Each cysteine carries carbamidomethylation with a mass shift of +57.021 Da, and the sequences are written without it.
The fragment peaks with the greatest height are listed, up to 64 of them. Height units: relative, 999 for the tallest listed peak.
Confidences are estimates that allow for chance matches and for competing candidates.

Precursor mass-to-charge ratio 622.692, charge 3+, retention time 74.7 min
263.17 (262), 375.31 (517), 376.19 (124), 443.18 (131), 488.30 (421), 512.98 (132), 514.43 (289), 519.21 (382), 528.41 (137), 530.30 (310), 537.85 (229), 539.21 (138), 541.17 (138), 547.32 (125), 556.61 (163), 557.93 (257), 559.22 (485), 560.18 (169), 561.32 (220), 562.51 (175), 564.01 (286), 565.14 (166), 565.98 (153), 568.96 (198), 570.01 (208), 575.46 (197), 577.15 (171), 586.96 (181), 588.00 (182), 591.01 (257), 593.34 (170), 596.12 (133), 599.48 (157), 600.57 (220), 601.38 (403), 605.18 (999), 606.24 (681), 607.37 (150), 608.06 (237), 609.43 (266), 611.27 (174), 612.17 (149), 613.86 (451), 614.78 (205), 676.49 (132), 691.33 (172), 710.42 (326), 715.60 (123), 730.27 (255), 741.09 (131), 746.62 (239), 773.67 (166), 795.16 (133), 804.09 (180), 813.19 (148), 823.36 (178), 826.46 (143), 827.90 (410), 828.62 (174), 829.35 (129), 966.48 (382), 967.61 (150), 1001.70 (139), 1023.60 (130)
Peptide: SALNQPLVAEIELLEAR
Posterior probability: 0.99
Monoisotopic mass: 1865.0258 Da
Intensity explained: 21%
Precursor neutral mass: 1865.054 Da
Stretches of unproven order: S1-N4, Q5-P6, L7-V8, A9-E10, E15-R17
Peak labels: y3+ at 375.31; y3+ M+1 at 376.19; y4+ at 488.30; b11++ at 568.96; b6-H2O+ at 593.34; y5+ at 601.38; b6+ at 611.27; y6+ at 730.27; y13++ at 741.09; b14++ at 746.62; b8+ at 823.36; y7-NH3+ at 826.46; b10+ at 1023.60

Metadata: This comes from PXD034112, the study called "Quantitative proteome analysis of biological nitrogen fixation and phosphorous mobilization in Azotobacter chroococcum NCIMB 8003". Conditions of this sample: organism: Azotobacter chroococcum; strain: NCIMB 8003; material: cells. Protease for the digest: trypsin. Fragmentation was carried out by CID, with Orbitrap Fusion as the instrument. Fragment m/z values are accurate only to about 0.5.